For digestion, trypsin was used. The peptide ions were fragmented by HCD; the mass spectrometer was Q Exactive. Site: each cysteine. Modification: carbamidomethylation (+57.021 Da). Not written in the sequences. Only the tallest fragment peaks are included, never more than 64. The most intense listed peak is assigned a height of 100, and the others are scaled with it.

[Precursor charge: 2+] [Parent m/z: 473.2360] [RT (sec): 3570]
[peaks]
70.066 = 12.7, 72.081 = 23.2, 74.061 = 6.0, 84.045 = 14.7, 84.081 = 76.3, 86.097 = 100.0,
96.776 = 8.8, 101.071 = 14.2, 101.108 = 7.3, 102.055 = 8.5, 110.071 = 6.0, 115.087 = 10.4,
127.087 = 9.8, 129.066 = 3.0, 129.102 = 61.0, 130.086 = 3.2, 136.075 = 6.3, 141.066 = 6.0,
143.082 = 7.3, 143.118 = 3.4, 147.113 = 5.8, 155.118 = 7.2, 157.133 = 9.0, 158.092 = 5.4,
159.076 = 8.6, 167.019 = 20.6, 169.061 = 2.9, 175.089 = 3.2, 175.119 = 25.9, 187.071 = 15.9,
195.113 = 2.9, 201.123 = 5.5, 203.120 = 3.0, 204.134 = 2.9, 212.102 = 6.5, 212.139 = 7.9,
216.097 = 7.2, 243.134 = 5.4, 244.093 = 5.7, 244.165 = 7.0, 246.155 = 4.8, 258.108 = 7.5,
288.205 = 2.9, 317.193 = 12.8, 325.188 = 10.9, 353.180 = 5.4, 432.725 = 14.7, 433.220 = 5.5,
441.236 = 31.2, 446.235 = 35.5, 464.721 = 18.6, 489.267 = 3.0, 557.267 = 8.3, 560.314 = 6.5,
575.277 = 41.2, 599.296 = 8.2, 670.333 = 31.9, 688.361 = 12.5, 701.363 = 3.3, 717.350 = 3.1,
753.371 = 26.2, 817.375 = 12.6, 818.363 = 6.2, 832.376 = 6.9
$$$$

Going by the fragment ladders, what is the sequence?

Precursor neutral mass is 944.457 Da (m/z 473.2360, charge state 2+).

From a start of water plus a proton (19.018), the y ions read from the C-terminal end:
y1 175.119: +156.101 = R
y2 246.155: +71.036 = A
y3 317.193: +71.038 = A
y4 446.235: +129.042 = E
y5 575.277: +129.042 = E
y6 688.361: +113.084 = L/I
Step from the last y ion to MH+: 257.10 = a mass that would fit A + W, or E + Q

Stepping through the b ions from the N-terminus, beginning from a proton (1.007):
b ion 187.071: +186.064 = a mass that would fit W, or A + D, or E + G
b ion 258.108: +71.037 = A

Partial sequence: {186.064}ALEEAAR. Leu and Ile weigh the same, so both are written L.

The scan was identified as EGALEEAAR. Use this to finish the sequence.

EG weighs 186.064, for the gap of 186.064.
Whole peptide: calculated 944.456 Da, measured 944.457.

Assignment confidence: high, 99%
Labelled peaks: 84.045 -> imm(E-H2O); 86.097 -> imm(L/I); 102.055 -> a1+; 158.092 -> y1-NH3+; 159.076 -> a2+; 169.061 -> b2-H2O+; 175.119 -> y1+; 187.071 -> b2+; 246.155 -> y2+; 258.108 -> b3+; 317.193 -> y3+; 353.180 -> b4-H2O+; 446.235 -> y4+; 464.721 -> p-NH3++; 557.267 -> y5-H2O+; 575.277 -> y5+; 688.361 -> y6+